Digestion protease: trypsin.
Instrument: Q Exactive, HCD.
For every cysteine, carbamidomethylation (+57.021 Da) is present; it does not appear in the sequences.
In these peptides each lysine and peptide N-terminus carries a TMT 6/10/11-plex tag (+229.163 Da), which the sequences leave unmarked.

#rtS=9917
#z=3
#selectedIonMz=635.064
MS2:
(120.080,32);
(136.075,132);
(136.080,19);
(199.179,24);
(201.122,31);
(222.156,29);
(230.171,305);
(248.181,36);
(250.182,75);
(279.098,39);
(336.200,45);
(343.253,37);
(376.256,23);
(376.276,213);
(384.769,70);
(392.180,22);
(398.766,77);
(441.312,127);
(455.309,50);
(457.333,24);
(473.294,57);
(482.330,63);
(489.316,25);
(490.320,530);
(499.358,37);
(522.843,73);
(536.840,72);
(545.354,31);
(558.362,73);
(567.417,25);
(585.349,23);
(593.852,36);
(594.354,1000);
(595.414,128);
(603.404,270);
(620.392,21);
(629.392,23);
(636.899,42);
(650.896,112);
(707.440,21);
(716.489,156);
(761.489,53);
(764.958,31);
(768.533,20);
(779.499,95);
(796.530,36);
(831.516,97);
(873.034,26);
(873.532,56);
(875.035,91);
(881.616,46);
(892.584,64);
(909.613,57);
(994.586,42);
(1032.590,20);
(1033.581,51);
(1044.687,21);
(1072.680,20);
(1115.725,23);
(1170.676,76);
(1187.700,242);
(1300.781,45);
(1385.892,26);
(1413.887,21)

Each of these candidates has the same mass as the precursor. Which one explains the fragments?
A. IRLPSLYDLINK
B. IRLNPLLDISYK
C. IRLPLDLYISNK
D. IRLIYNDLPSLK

A: IRLPSLYDLINK.

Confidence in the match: confident, 99%
Peaks accounted for: 136.075 (imm(Y)) | 201.122 (internal-SL) | 230.171 (cleaved tag) | 250.182 (b2(2+)) | 279.098 (internal-YD) | 343.253 (b1) | 376.276 (y1) | 392.180 (internal-LYD) | 398.766 (b5(2+)) | 455.309 (b6(2+)) | 473.294 (y2-NH3) | 482.330 (b2-NH3) | 490.320 (y2) | 499.358 (b2) | 536.840 (b7(2+)) | 585.349 (b8-H2O(2+)) | 594.354 (b8(2+)) | 595.414 (b3-NH3) | 603.404 (y3) | 629.392 (prec-NH3(3+)) | 650.896 (b9(2+)) | 707.440 (b10(2+)) | 716.489 (y4) | 768.533 (a5) | 779.499 (b5-NH3) | 796.530 (b5) | 831.516 (y5) | 881.616 (a6) | 892.584 (b6-NH3) | 909.613 (b6) | 994.586 (y6) | 1072.680 (b7) | 1170.676 (b8-NH3) | 1187.700 (b8) | 1300.781 (b9)